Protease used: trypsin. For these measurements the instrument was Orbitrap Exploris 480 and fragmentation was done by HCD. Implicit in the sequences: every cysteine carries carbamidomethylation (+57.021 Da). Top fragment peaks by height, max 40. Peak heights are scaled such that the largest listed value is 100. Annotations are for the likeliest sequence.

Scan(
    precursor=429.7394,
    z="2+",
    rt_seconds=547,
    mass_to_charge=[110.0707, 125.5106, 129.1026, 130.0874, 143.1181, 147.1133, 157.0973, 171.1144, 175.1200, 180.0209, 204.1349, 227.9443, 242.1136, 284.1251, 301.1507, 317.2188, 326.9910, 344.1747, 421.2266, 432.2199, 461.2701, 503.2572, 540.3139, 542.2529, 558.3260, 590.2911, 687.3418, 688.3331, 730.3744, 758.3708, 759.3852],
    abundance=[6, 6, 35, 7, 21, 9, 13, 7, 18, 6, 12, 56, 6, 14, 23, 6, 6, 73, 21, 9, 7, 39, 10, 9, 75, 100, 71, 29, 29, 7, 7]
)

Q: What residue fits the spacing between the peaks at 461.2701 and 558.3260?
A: Gap 97.0559: proline (P), residue mass 97.0528.

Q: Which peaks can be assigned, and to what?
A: 147.1133 -> y(1), 204.1349 -> y(2), 317.2188 -> y(3), 461.2701 -> y(5), 558.3260 -> y(6), 730.3744 -> y(8), 301.1507 -> b(3), 542.2529 -> b(6), 129.1026 -> y(1)-H2O, 130.0874 -> y(1)-NH3, 540.3139 -> y(6)-H2O, 284.1251 -> b(3)-NH3, 421.2266 -> precursor-NH3^2, 242.1136 -> internal-PGS

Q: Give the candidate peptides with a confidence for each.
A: KGDPGSLGK
How sure: 99%

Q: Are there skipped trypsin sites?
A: 1 found, after K1.